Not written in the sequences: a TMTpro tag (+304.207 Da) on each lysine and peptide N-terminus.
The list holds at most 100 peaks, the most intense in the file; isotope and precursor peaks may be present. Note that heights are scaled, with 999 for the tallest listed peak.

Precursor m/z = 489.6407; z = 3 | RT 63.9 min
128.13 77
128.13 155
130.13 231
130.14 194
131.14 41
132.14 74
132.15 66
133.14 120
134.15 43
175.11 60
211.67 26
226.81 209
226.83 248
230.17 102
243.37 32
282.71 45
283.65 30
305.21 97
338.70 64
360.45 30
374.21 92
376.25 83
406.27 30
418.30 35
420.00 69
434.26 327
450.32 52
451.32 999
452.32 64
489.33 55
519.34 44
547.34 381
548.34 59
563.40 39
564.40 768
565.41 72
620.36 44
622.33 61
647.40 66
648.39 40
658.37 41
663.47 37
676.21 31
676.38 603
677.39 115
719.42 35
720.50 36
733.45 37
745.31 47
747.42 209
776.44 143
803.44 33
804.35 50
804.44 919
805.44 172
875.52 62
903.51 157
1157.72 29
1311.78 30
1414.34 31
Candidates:
* EIEAGVLK [0.99]
Modifications: only the fixed ones
Molecular formula: C54[13C]14H117N11[15N]4O19
Mass error: +0.1 ppm
Share of listed intensity explained: 79%
Backbone bonds with an ion: 7 of 7
Taxon: Bdellovibrio bacteriovorus
Precursor neutral mass: 1465.900 Da
Stretches of unproven order: none
Fragment assignments: y1 at 451.32, y2 at 564.40, y2^2 at 282.71, y3 at 663.47, y4 at 720.50, b1 at 434.26, b2 at 547.34, b3 at 676.38, b4 at 747.42, b5 at 804.44, b6 at 903.51, b3-18 at 658.37, a1 at 406.27, a2 at 519.34, a3 at 648.39, a4 at 719.42, a5 at 776.44, a6 at 875.52, cleaved tag at 305.21, reporter at 128.13, reporter at 128.13, reporter at 130.13, reporter at 130.14, reporter at 131.14, reporter at 132.14, reporter at 132.15, reporter at 133.14, reporter at 134.15, y1 M+1 at 452.32, b2 M+1 at 548.34, y2 M+1 at 565.41, b3 M+1 at 677.39, b5 M+1 at 805.44

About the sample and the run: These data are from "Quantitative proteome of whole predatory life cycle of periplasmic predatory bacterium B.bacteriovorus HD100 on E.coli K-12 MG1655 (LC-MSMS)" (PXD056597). The sample under study is from Bdellovibrio bacteriovorus HD100. Experimental condition: strain: HD100 and K-12 MG1655; material: cell pellet; genotype: wild type; medium: Ca/HEPES buffer. Cleavage enzyme: trypsin. Data were collected on Orbitrap Fusion Lumos.